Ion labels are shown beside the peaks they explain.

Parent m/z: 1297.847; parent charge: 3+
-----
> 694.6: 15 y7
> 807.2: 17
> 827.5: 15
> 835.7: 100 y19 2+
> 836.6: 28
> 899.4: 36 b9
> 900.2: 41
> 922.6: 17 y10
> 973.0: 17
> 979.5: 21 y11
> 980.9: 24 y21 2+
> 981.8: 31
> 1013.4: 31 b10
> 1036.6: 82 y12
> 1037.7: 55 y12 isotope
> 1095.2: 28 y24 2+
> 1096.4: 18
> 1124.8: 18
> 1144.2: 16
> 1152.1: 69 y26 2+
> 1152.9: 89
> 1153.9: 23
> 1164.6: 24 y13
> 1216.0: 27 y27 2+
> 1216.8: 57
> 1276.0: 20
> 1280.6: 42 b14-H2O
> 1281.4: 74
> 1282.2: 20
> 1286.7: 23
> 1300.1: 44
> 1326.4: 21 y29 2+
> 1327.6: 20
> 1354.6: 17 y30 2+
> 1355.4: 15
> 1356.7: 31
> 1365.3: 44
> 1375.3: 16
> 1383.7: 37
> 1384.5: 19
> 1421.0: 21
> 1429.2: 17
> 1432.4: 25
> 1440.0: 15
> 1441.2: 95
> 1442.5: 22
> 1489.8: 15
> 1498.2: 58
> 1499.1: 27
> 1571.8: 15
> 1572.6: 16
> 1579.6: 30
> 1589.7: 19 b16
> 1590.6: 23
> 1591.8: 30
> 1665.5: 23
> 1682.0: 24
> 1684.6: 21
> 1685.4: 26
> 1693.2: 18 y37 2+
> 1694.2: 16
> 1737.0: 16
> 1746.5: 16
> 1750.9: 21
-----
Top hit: GYGDN(+0.98)GGNYNNGGGYQGGGGNYQGGGGNYQGGGGNYQGGGGR
Confidence in the match: 0.30
Lower-ranked matches: GYGDNGGNYN(+0.98)NGGGYQGGGGNYQGGGGNYQGGGGNYQGGGGR 0.20; GYGDNGGNYNN(+0.98)GGGYQGGGGNYQGGGGNYQGGGGNYQGGGGR 0.20; GYGDNGGN(+0.98)YNNGGGYQGGGGNYQGGGGNYQGGGGNYQGGGGR 0.10
These differ only in where the modification sits.

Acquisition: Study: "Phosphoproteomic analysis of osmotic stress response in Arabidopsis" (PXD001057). This sample is of Arabidopsis thaliana origin. Instrument: LTQ Orbitrap. The fragment scans are low resolution (about ±0.5 m/z).